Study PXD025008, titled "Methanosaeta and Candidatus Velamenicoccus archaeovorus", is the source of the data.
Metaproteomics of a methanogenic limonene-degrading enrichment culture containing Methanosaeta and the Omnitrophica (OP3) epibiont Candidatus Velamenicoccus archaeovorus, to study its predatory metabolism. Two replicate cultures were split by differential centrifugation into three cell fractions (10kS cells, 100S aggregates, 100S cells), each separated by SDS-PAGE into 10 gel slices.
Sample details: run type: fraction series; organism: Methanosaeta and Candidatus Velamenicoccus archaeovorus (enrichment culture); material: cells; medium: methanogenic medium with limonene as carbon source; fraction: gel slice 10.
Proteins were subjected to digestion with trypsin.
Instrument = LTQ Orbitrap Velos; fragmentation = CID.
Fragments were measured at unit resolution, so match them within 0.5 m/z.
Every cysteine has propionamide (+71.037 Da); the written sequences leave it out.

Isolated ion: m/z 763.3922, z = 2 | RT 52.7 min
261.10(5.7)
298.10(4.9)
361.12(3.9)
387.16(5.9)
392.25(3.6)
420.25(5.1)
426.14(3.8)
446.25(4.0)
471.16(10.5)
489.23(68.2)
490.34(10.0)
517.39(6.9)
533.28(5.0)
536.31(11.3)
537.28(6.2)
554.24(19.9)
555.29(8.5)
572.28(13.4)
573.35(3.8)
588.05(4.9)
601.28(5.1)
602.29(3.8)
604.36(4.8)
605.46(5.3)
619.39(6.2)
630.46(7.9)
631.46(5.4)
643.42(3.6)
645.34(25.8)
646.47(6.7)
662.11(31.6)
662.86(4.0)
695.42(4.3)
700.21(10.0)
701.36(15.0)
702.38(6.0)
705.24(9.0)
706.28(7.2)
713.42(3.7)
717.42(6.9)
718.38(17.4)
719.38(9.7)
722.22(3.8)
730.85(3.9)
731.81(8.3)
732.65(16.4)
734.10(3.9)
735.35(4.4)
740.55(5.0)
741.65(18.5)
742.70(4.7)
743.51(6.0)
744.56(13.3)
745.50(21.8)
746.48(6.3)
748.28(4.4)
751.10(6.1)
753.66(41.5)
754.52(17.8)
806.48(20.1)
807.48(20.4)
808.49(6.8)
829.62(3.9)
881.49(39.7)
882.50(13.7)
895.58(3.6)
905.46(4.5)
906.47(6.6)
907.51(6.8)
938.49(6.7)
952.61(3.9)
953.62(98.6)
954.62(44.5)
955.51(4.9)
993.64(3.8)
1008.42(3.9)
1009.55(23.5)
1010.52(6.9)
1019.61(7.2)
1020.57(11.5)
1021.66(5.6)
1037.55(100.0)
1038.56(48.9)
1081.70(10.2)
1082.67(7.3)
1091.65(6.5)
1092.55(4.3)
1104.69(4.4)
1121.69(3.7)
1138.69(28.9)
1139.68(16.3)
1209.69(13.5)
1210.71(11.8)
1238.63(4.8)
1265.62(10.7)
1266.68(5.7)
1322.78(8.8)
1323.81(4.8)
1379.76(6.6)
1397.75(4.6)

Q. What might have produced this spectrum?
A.
  TTIFRFDGVPMGGK (confident)

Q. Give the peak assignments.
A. 1037.55 = b9 | 489.23 = y5 | 1038.56 = b9 isotope | 881.49 = b7 | 662.11 = b12++ or y12++ | 645.34 = y7 | 1009.55 = a9 | 882.50 = b7 isotope | 1020.57 = b9-NH3 | 1265.62 = b11 | 471.16 = y5-H2O | 490.34 = y5 isotope | 1322.78 = b12 | 1019.61 = b9-H2O | 907.51 = y9 | 646.47 = y7 isotope | 938.49 = b8 | 1379.76 = b13 | 619.39 = b5 | 261.10 = y3 | 1266.68 = b11 isotope | 1021.66 = b9-NH3 isotope | 601.28 = b5-H2O | 298.10 = b3-H2O | 748.28 = b6-H2O | 392.25 = y4